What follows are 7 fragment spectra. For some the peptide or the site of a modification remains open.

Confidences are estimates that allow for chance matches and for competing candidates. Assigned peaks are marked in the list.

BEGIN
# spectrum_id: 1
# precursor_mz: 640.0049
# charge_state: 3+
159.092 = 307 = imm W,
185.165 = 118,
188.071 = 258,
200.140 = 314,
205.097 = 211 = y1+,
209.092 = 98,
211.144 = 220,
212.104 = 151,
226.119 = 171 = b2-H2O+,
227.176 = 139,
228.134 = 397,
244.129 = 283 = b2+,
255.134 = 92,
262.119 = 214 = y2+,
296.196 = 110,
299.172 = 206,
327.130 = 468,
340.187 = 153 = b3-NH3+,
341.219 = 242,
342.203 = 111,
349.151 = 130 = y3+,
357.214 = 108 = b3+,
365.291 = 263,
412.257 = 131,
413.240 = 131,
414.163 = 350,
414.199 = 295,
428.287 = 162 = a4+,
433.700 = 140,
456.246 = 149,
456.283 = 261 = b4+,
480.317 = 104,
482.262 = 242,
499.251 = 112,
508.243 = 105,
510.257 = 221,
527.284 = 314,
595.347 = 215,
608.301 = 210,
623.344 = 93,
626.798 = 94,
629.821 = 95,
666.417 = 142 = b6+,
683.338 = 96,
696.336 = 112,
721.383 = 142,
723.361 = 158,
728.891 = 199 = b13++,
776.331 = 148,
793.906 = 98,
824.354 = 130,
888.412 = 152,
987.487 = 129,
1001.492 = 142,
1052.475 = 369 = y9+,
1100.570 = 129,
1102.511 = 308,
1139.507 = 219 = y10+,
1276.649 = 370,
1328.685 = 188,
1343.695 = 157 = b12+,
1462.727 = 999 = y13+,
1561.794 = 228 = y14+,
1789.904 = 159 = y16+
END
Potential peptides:
- KDIVPILSPNDLIISGW and a calcium ion in place of two protons (+37.947 Da), position not fixed by the fragments - 0.90

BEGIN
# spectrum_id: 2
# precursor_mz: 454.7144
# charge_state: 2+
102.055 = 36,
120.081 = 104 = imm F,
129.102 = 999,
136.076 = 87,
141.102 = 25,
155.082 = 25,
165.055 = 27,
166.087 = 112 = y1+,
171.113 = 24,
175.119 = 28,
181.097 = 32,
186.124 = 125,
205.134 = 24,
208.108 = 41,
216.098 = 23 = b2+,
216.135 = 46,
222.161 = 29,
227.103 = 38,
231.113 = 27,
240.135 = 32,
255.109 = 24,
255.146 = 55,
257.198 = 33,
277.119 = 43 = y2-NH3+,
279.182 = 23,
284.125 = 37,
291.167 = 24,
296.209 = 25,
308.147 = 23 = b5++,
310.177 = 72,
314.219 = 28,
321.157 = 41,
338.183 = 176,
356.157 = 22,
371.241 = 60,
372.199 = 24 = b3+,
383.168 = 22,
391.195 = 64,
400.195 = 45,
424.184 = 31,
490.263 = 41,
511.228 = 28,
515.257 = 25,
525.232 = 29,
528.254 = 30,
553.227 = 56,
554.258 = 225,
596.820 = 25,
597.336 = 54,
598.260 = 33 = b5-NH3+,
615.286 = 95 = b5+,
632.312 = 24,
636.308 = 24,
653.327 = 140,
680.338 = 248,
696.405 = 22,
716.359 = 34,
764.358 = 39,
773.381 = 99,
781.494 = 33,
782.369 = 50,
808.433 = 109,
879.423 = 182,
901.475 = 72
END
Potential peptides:
- SQRQDQF - 0.40
- something unlisted - 0.60

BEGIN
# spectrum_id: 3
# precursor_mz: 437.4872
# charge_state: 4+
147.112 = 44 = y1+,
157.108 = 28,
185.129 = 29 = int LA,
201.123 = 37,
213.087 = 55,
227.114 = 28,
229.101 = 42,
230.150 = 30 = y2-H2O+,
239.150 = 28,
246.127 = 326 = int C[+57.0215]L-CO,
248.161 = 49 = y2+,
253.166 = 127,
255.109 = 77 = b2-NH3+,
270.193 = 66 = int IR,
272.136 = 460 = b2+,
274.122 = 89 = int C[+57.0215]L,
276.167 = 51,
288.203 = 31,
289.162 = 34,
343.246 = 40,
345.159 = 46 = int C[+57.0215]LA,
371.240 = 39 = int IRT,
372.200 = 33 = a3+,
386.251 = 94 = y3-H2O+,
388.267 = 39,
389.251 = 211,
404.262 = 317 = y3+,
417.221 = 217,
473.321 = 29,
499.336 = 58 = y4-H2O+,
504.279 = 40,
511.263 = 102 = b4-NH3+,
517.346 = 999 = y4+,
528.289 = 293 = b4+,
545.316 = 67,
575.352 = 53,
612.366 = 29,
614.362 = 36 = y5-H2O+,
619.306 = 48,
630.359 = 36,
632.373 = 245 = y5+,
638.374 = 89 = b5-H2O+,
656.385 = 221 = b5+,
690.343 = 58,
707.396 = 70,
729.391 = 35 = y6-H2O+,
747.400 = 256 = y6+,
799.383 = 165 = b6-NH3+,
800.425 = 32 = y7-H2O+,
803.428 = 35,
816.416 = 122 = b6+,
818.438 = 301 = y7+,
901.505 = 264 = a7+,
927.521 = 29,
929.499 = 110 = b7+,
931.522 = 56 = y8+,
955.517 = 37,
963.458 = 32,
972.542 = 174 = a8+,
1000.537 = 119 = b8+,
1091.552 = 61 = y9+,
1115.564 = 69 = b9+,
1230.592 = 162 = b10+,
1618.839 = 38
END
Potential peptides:
- RDQKKC[+57.0215]LADDIRTK - 0.99
Calculated monoisotopic mass: 1745.9207 Da | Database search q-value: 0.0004

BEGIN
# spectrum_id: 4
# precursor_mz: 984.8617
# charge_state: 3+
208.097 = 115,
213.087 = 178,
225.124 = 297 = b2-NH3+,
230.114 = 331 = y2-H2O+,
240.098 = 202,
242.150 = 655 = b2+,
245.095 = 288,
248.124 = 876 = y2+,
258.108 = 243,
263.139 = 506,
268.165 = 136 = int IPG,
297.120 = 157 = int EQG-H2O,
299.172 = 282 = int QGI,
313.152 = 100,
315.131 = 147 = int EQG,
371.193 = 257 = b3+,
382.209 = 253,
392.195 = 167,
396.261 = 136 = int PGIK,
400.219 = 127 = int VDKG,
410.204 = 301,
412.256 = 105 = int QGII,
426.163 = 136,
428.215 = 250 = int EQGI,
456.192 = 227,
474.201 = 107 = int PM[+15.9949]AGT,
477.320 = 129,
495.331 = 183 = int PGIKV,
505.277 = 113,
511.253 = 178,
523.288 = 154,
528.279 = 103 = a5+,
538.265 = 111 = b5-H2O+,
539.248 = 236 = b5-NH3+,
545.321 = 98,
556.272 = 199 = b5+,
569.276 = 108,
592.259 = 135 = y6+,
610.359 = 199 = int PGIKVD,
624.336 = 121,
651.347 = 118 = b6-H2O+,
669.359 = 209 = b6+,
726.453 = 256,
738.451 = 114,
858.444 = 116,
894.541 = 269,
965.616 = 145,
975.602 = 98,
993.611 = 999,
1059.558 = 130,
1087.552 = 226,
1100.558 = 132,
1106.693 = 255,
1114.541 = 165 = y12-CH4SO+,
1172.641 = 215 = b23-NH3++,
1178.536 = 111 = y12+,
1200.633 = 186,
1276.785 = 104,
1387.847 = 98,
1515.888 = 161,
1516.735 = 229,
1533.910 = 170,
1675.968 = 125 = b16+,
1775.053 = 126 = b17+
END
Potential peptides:
- LQEQGIIPGIKVDKGVVPM[+15.9949]AGTIGEGTTQ - 0.90
Calculated monoisotopic mass: 2951.5638 Da | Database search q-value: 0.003

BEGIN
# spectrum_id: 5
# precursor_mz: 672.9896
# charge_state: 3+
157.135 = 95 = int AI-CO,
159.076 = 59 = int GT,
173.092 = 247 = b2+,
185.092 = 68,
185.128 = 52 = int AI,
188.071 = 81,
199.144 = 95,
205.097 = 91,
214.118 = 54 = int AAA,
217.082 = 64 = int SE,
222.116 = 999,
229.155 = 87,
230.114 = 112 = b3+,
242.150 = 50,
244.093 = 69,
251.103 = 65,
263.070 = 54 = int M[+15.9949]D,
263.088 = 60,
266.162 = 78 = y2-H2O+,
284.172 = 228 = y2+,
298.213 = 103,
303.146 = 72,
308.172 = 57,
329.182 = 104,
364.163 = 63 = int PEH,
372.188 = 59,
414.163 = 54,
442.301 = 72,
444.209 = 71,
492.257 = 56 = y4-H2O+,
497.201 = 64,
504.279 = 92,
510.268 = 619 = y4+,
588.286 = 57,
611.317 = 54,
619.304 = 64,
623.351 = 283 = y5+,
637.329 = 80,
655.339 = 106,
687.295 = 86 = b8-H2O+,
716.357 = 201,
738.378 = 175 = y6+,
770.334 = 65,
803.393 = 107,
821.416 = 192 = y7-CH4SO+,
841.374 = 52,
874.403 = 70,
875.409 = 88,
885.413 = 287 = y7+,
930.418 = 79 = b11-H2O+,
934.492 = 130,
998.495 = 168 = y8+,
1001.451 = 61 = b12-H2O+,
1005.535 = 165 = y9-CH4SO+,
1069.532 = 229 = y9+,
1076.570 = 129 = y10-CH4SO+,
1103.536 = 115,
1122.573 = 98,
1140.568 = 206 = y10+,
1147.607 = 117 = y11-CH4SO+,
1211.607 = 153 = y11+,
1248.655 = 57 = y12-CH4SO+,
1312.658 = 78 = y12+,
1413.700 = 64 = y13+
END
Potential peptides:
- TAGTGSETTAAAIM[+15.9949]DLPEHK - 0.90
Calculated monoisotopic mass: 2015.9470 Da

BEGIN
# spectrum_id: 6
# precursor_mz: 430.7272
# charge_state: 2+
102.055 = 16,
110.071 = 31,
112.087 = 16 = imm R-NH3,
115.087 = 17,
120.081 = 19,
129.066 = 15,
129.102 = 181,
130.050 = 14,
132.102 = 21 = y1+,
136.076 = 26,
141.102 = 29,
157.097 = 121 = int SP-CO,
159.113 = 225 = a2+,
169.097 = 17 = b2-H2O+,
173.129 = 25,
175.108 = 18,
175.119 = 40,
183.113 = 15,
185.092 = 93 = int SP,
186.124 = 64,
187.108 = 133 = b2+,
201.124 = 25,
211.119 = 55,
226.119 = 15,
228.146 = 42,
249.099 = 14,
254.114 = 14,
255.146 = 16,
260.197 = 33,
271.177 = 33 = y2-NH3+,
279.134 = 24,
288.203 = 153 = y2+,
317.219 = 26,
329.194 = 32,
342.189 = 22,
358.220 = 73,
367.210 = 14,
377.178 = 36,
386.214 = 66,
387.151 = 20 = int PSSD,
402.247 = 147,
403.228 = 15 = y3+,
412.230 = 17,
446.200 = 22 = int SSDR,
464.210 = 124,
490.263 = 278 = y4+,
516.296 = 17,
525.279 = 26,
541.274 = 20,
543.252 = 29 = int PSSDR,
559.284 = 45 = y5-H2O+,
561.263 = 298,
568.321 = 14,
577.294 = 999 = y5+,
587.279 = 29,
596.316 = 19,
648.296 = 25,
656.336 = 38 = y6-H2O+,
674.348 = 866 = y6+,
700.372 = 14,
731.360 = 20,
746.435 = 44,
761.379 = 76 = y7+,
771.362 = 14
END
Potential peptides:
- VSPSSDRL - 0.99
Calculated monoisotopic mass: 859.4399 Da | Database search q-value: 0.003

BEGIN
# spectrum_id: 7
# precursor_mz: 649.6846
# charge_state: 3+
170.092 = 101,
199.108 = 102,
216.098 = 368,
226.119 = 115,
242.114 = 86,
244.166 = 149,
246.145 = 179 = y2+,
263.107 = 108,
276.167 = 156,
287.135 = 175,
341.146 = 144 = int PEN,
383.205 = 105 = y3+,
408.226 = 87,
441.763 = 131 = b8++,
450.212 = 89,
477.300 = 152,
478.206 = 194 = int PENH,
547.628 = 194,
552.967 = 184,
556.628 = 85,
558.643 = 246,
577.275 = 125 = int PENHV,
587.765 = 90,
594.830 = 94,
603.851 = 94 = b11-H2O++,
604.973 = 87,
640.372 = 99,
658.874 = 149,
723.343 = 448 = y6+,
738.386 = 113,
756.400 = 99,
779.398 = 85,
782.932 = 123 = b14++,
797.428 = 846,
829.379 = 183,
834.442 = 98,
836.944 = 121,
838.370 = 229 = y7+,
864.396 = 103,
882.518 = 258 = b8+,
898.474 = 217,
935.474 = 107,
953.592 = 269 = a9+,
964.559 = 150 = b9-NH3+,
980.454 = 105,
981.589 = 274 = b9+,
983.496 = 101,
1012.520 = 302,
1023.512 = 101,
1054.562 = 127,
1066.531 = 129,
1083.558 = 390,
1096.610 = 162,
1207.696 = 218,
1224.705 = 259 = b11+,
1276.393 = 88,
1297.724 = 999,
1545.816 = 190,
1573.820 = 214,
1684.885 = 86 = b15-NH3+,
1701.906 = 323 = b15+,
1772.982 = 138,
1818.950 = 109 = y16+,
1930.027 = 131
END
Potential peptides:
- KGVVRVENVKDPENHVQ - 0.90
Calculated monoisotopic mass: 1946.0334 Da | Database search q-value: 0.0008

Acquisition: In terms of species, the sample is from Caenorhabditis elegans. The study asks whether the disordered C-terminal domain of the synaptonemal complex protein SYP-4 carries phosphorylation sites that regulate meiotic crossovers in C. elegans. HA-tagged SYP-4 was immunoprecipitated from meiotic nuclei of synchronised young adults (three biological replicates; two trypsin-digested, one chymotrypsin-digested) and analysed for phosphosites. There are no treatment or genotype comparisons. Enzymatic digestion was performed using chymotrypsin.